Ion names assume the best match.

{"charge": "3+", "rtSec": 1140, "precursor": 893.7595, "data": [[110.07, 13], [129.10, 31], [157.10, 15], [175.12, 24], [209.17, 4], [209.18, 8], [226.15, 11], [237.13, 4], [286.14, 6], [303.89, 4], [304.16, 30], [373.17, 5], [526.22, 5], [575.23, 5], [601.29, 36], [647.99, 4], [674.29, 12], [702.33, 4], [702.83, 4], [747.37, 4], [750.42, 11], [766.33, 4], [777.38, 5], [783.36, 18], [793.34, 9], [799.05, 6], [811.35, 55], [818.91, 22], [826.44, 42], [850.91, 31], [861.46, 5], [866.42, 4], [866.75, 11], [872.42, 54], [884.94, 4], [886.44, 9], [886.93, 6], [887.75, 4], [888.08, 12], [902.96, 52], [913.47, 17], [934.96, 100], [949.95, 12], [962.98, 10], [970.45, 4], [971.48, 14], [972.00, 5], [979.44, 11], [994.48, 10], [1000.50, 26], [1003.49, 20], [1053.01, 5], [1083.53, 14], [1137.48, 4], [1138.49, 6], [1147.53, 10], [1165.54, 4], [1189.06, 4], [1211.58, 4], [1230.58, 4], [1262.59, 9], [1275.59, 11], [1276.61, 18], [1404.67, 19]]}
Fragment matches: 175.12 y1 +R; 304.16 y2 +E; 601.29 y5 +PAE; 826.44 y7 +PK; 913.47 y8 +S; 1000.50 y9 +S; 1147.53 y10 +M(ox); 1275.59 y11 +Q; 702.33 y12^2 +Q; 850.91 y15^2 +PTV; 886.44 y16^2 +A; 934.96 y17^2 +P; 1003.49 y18^2 +H; 1053.01 y19^2 +V; 157.10 b2 +GV; 286.14 b3 +E; 373.17 b4 +S; 575.23 b6 +SD; 674.29 b7 +V; 811.35 b8 +H; 979.44 b10 +PA; 1276.61 b13 +PTV; 1404.67 b14 +Q; 702.83 b14^2; 1083.53 y10-CH4SO; 818.91 y15-CH4SO^2; 902.96 y17-CH4SO^2; 994.48 y18-H2O^2; 1189.06 y22-NH3^2; 793.34 b8-H2O; 129.10 a2; 783.36 a8; 872.42 prec-CH4SO^3; 887.75 prec-H2O^3; 888.08 prec-NH3^3; 226.15 internal PK; 237.13 internal VH; 110.07 Imm-H
Leading candidate: GVESSDVHPAPTVQQM(ox)SSPKPAEER
Confidence: confident, 99%
Molecular formula: C111H179N33O42S | Error: -1.5 ppm | Matched intensity: 83% | Backbone bonds with an ion: 17 of 24 | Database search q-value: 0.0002 | Protein match: RNA-binding protein 20 (RBM20, Q5T481) | Residues: 1031-1055 | Species: Homo sapiens

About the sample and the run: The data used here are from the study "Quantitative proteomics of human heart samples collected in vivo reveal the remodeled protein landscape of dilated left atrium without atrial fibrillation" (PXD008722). The sample was obtained from Homo sapiens. The sample: material: right atrium biopsy; clinical group: mitral valve regurgitation; fraction: 11. The digestion used trypsin. Mass spectrometer Q Exactive, fragmentation HCD.